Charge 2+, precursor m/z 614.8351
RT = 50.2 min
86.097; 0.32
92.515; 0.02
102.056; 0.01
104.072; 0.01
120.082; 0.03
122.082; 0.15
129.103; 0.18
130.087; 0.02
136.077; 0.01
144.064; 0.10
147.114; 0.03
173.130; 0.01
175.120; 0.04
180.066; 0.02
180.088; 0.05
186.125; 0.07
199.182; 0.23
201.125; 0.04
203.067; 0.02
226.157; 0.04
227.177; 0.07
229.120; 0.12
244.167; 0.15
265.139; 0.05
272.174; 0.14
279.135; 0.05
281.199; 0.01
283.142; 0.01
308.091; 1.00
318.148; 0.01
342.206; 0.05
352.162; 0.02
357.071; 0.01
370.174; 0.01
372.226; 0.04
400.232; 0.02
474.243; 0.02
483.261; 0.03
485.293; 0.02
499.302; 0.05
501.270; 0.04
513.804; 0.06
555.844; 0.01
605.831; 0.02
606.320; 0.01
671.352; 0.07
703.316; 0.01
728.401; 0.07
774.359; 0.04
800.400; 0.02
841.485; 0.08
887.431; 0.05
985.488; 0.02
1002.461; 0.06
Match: SDGKLNLEGAPK, confident, 99%
Mods: none | Theoretical neutral mass: 1227.6459 Da | Explained intensity: 30% | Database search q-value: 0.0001 | Protein: Vitellogenin domain-containing protein (IscW_ISCW004526, B7PH02) | Location: 705-716 | Precursor neutral mass: 1227.656 Da | Order not fixed by the main ion series: S1-D2, N6-L7, G9-A10
Peaks accounted for: immonium L/I = 86.10; y1-H2O = 129.10; y2 = 244.17; y8 = 841.49; b7 = 728.40; y10++ = 513.80; y2-H2O = 226.16; y4 = 372.23; b5 = 501.27; y1 = 147.11; b5-H2O = 483.26; b2 = 203.07; p-H2O++ = 605.83; y9++ = 485.29; y1-NH3 = 130.09; p-NH3++ = 606.32; b4-H2O = 370.17; immonium E = 102.06
Probably co-isolated: VEIIANDQGNR, charge 2, m/z 614.82; its peaks: y1 = 175.12; b2 = 229.12; b3 = 342.21; y4 = 474.24; y6 = 703.32; y7 = 774.36

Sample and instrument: Species in the dataset: Ixodes scapularis and Oryctolagus cuniculus. The sample: extract: urea protein extract, trypsin digest. Proteolysis: trypsin. Recorded on Q Exactive HF.